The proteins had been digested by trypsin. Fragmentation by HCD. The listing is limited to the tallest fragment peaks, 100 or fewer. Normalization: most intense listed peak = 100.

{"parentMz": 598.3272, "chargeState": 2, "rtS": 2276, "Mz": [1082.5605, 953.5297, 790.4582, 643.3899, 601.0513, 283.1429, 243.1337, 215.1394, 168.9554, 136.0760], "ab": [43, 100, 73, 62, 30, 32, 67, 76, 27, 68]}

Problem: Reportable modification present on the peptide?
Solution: None.

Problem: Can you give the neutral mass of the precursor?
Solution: It is 1194.640 Da, since (m/z − 1.00728) × 2 gives that value.

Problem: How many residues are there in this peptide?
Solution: Residues: 9.

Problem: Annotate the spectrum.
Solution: 643.3899 (y5), 790.4582 (y6 +F), 953.5297 (y7 +Y), 1082.5605 (y8 +E), 243.1337 (b2 +IE), 215.1394 (a2), 136.0760 (imm. Y)

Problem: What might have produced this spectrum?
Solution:
1. IEYFQNLLR (high, 99%)